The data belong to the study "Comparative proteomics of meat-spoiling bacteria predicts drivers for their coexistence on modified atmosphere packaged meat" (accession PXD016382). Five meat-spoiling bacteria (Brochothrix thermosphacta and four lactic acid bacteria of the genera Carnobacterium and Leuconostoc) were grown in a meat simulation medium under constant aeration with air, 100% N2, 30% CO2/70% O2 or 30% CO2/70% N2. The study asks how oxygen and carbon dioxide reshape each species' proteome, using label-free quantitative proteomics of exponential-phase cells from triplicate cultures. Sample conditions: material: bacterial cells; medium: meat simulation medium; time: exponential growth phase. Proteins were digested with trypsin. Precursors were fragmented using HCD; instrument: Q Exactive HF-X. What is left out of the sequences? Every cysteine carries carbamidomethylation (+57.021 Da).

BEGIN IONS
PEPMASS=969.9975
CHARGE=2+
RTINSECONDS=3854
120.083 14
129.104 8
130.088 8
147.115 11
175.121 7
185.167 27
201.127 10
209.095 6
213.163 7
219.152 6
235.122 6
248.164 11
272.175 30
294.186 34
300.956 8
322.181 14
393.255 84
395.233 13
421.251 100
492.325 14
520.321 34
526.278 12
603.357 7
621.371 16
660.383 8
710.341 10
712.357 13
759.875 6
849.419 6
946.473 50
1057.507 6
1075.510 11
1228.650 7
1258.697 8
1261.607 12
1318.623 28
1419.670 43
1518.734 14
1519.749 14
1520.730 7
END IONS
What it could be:
* [Gln->pyro-Glu]-QPIVVTGWEPHWMFTK | 0.99
Modifications: cyclisation to pyroglutamate on the N-terminus | Formula: C94H131N21O22S | Calculated monoisotopic mass: 1937.9498 Da | Precursor error: +15.8 ppm | Backbone bonds with an ion: 14 of 15 | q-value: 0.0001 | From protein: Glycine/betaine ABC transporter (opuAC, A0A1D2K3G7) | Protein positions: 89-104 | Species: Brochothrix thermosphacta | Order taken from the database: Q1-P2
Peak identities:
* 147.115 = y1
* 248.164 = y2
* 395.233 = y3
* 526.278 = y4
* 712.357 = y5
* 849.419 = y6
* 946.473 = y7
* 1075.510 = y8
* 1261.607 = y9
* 1318.623 = y10
* 1419.670 = y11
* 710.341 = y11++
* 1518.734 = y12
* 759.875 = y12++
* 209.095 = b2
* 322.181 = b3
* 421.251 = b4
* 520.321 = b5
* 621.371 = b6
* 129.104 = y1-H2O
* 130.088 = y1-NH3
* 1057.507 = y8-H2O
* 603.357 = b6-H2O
* 660.383 = b7-H2O
* 294.186 = a3
* 393.255 = a4
* 492.325 = a5
* 185.167 = int(IV-CO)
* 201.127 = int(VT)
* 213.163 = int(IV)
* 235.122 = int(PH)
* 120.083 = Imm-F
* 1519.749 = y12 M+1